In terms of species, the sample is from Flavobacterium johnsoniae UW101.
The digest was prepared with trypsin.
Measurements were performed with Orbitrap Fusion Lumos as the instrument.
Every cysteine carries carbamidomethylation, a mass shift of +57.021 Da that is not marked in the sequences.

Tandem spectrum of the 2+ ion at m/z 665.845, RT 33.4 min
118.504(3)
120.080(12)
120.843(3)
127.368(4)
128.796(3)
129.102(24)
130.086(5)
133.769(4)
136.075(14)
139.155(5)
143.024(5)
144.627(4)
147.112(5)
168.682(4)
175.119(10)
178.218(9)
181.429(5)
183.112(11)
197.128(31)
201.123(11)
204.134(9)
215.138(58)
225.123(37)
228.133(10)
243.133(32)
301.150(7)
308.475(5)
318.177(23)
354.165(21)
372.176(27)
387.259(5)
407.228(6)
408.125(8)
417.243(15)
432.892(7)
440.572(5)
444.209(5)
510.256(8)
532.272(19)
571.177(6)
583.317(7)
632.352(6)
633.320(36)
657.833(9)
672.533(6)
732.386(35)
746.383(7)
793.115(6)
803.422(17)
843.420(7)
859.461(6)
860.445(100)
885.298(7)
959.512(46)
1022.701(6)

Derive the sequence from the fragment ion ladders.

The neutral mass is 1329.675 Da for the 2+ precursor at m/z 665.845.

We read the y series from the C-terminus, starting from water plus a proton (19.018):
y1 147.112: +128.094 = K
y2 204.134: +57.022 = G
y3 318.177: +114.043 = N
y4 417.243: +99.066 = V
y5 532.272: +115.029 = D
y6 633.320: +101.048 = T
y7 732.386: +99.066 = V
y8 803.422: +71.036 = A
y9 860.445: +57.023 = G
y10 959.512: +99.067 = V
What is left from the last y ion to MH+: 371.17 = a gap that this step does not resolve

Here is the b series, read from the N-terminus and starting from a proton (1.007):
b2 243.133: +242.126 = a gap that fits E + L/I, or K + N (order open)
b3 372.176: +129.043 = E

Partial sequence: (242.126 Da)EVGAVTDVNGK.

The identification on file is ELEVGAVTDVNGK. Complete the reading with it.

242.126 = EL (calculated 242.127)
The whole peptide comes to 1329.678 Da, against 1329.675 measured.

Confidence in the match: firm
Ion assignments:
y9+	860.445
a2+	215.138
y10+	959.512
b2-H2O+	225.123
y6+	633.320
y7+	732.386
b2+	243.133
b3+	372.176
y1-H2O+	129.102
y3+	318.177
b3-H2O+	354.165
y5+	532.272
y8+	803.422
y4+	417.243
internal-VT-H2O	183.112
internal-VT	201.123
internal-VGA	228.133
y2+	204.134
b5-H2O+	510.256
y3-NH3+	301.150
y9-NH3+	843.420
y1+	147.112
y1-NH3+	130.086